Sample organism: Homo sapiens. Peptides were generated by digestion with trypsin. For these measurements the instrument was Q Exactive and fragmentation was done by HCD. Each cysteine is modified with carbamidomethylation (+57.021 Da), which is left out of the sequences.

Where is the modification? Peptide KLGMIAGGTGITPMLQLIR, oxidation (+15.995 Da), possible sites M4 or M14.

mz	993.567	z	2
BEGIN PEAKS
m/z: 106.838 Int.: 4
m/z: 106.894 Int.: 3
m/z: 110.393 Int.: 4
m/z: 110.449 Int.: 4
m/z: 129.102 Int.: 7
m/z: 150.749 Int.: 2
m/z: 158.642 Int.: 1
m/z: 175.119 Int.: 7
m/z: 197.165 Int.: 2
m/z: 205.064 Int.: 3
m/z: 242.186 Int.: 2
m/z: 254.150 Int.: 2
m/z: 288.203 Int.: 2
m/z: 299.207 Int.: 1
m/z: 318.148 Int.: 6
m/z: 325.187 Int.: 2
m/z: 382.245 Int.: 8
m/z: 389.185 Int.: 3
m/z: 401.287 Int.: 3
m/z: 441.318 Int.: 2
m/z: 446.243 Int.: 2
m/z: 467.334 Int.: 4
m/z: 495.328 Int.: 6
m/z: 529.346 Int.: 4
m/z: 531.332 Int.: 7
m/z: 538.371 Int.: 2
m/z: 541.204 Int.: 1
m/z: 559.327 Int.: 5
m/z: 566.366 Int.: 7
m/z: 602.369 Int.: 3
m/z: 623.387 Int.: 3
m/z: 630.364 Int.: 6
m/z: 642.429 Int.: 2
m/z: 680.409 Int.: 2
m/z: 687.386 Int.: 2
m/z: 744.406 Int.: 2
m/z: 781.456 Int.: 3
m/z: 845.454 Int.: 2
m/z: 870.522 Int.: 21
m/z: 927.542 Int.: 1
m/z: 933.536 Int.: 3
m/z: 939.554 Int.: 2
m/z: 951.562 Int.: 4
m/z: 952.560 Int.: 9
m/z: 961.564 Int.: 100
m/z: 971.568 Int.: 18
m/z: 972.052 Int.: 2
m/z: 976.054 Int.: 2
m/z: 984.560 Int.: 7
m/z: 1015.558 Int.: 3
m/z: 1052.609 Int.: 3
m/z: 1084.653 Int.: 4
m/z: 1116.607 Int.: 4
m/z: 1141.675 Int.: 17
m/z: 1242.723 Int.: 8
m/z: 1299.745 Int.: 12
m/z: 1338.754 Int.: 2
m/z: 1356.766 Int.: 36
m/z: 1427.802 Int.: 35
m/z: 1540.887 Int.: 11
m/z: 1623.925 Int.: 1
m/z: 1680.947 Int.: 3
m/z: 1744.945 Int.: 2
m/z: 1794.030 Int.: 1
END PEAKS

Position of the modification: M4. Written out: KLGM(ox)IAGGTGITPMLQLIR. y7 at 870.522, y13 at 1356.766 and y14 at 1427.802: consistent with M4, not with M14.

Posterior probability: 99%
Identified fragments: {"y1": 175.119, "y2": 288.203, "y3": 401.287, "y4": 529.346, "y5": 642.429, "y7": 870.522, "y8": 971.568, "y9": 1084.653, "y10": 1141.675, "y11": 1242.723, "y12": 1299.745, "y13": 1356.766, "y14": 1427.802, "y15": 1540.887, "y17": 1744.945, "b2": 242.186, "b3": 299.207, "b4": 446.243, "b5": 559.327, "b6": 630.364, "b7": 687.386, "b8": 744.406, "b9": 845.454, "b11": 1015.558, "b12": 1116.607, "y13-H2O": 1338.754, "y16-CH4SO": 1623.925, "y17-CH4SO": 1680.947, "y18-CH4SO": 1794.030, "b4-CH4SO": 382.245, "b5-CH4SO": 495.328, "b6-CH4SO": 566.366, "b7-CH4SO": 623.387, "b8-CH4SO": 680.409, "b9-CH4SO": 781.456, "b11-CH4SO": 951.562, "b12-CH4SO": 1052.609, "a5": 531.332, "a6": 602.369, "parent-CH4SO 2+": 961.564, "parent-H2O 2+": 984.560, "internal-GM(ox)": 205.064, "internal-LGM(ox)": 318.148, "internal-GM(ox)IA": 389.185}